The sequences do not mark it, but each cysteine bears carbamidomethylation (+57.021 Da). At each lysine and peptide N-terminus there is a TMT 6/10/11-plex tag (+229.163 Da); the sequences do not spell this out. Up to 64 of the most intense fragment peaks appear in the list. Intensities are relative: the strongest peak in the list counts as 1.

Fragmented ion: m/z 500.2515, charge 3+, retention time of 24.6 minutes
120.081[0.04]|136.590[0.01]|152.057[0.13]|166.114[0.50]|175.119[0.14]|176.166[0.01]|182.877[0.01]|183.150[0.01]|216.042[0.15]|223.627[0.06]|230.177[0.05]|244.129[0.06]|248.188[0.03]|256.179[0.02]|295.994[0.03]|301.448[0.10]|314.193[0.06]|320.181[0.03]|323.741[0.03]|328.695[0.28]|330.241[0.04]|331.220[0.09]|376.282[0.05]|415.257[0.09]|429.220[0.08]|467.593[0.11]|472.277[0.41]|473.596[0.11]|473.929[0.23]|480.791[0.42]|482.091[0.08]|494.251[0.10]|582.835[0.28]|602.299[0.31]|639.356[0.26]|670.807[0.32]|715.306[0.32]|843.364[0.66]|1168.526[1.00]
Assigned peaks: y1 +R = 175.12 | y2 +R = 331.22 | y2(2+) = 166.11 | y3(2+) +D = 223.63 | y5(2+) +PL = 328.70 | b3 +GAG = 415.26 | b4 +G = 472.28 | b5 +Y(ph) = 715.31 | b6 +Q = 843.36 | b9 +PLD = 1168.53 | y2-17 = 314.19 | y3-17 = 429.22 | y5-17 = 639.36 | y5-17(2+) = 320.18 | precursor-98(3+) = 467.59 | precursor-18(3+) = 494.25 | imm. Y(ph) = 216.04
ID: GAGGY(ph)QPLDRR
Match confidence: 0.99
Chemical formula: C58[13C]4H101N19[15N]O21P
Mass error: +2.3 ppm
Intensity explained: 65%
Bonds covered: 7 of 10
Protein match: Pecanex-like protein 3 (PCNX3, Q9H6A9)
Location: 275-285

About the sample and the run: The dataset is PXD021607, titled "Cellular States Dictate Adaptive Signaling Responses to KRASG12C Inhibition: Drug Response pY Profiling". Origin (species): Homo sapiens. The study asks how KRAS G12C mutant lung cancer cell lines adapt their signaling after short-term treatment with the covalent KRAS G12C inhibitor ARS-1620. Phosphotyrosine peptides from untreated and treated cell lines were enriched, TMT-multiplexed and profiled to compare signaling between epithelial and mesenchymal subtypes. Recorded for this sample: material: KRAS G12C lung cancer cell lines; genotype: KRAS G12C; extract: phosphotyrosine peptide enrichment (anti-pY-1000 and IMAC). The proteins were cleaved with trypsin. Tandem mass spectra were obtained on Q Exactive.